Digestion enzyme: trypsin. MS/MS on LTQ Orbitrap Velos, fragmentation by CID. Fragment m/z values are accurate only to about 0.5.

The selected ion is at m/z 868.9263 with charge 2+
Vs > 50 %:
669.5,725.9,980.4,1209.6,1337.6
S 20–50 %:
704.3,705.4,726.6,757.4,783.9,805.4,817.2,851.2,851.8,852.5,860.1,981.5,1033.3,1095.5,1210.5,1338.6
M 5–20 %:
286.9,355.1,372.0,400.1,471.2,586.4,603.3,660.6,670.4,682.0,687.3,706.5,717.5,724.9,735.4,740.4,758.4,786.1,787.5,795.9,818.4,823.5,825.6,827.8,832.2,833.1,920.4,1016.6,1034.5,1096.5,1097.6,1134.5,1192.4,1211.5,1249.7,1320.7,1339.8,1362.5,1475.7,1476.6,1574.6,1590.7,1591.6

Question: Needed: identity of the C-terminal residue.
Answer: Residue: lysine (K).

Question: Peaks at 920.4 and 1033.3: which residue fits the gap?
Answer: A gap of 112.9 fits leucine or isoleucine (L/I), residue mass 113.1.

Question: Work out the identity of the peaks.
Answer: 286.9 b3, 400.1 b4, 471.2 y4-H2O, 603.3 y5, 669.5 y11^2, 682.0 b12^2, 687.3 y6-NH3, 704.3 y6, 705.4 y6 13C, 725.9 y12^2, 740.4 b7-NH3, 757.4 b7, 758.4 b7 13C, 795.9 b14^2, 817.2 y7, 818.4 y7 13C, 860.1 precursor-H2O^2, 920.4 b8, 980.4 y8, 981.5 y8 13C, 1033.3 b9, 1034.5 b9 13C, 1095.5 y9, 1096.5 y9 13C, 1134.5 b10, 1192.4 y10-NH3, 1209.6 y10, 1210.5 y10 13C, 1320.7 y11-NH3, 1337.6 y11, 1338.6 y11 13C, 1362.5 b12, 1475.7 b13, 1476.6 b13 13C, 1590.7 b14, 1591.6 b14 13C

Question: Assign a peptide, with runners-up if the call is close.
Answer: GNDIKNDYLTNNIDK 99%